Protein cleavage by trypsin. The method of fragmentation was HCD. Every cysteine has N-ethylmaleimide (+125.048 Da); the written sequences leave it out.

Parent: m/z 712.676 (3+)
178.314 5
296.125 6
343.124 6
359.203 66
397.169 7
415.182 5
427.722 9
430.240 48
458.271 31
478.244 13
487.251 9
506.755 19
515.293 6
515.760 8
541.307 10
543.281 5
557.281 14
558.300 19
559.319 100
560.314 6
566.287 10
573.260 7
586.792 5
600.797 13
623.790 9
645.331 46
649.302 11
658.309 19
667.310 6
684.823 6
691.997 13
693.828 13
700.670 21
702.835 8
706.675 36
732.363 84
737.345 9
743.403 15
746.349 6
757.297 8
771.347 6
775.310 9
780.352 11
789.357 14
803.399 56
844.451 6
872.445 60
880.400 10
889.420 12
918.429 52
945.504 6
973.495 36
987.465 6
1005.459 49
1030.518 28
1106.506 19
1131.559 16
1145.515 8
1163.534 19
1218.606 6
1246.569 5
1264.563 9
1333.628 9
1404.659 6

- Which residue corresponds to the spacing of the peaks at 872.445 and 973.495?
  Gap of 101.050 observed, consistent with residue mass 101.048 for threonine (T).

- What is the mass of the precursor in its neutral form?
  Mass (neutral) 2135.006 Da, computed as (m/z − 1.00728) × 3.

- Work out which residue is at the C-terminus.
  It is arginine (R).

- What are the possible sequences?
  RSTITPSETGTSDASSQAPSR
How sure: 99%
Other candidates: -

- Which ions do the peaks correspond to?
  359.203 (y(3)); 415.182 (int TPSE); 427.722 (b(8)-18^2+); 430.240 (y(4)); 458.271 (b(4)); 478.244 (b(9)-18^2+); 487.251 (b(9)^2+); 506.755 (b(10)-18^2+); 515.760 (b(10)^2+); 541.307 (b(5)-18); 557.281 (b(11)-18^2+); 558.300 (y(5)); 559.319 (b(5)); 566.287 (b(11)^2+); 573.260 (y(12)-18^2+); 600.797 (b(12)-18^2+); 623.790 (y(13)-18^2+); 645.331 (y(6)); 658.309 (b(13)-18^2+); 667.310 (b(13)^2+); 693.828 (b(14)-18^2+); 702.835 (b(14)^2+); 706.675 (parent-18^3+); 732.363 (y(7)); 737.345 (b(15)-18^2+); 743.403 (b(7)); 746.349 (b(15)^2+); 780.352 (y(16)-18^2+); 789.357 (y(16)^2+); 803.399 (y(8)); 844.451 (a(8)); 872.445 (b(8)); 880.400 (b(18)-18^2+); 889.420 (b(18)^2+); 918.429 (y(9)); 945.504 (a(9)); 973.495 (b(9)); 1005.459 (y(10)); 1030.518 (b(10)); 1106.506 (y(11)); 1131.559 (b(11)); 1145.515 (y(12)-18); 1163.534 (y(12)); 1218.606 (b(12)); 1246.569 (y(13)-18); 1264.563 (y(13)); 1333.628 (b(13)); 1404.659 (b(14))

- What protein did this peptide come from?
  Uncharacterized protein (FGENESH: predicted gene_7.368, A0A0K3CHK7, Rhodotorula toruloides), residues 338 to 358.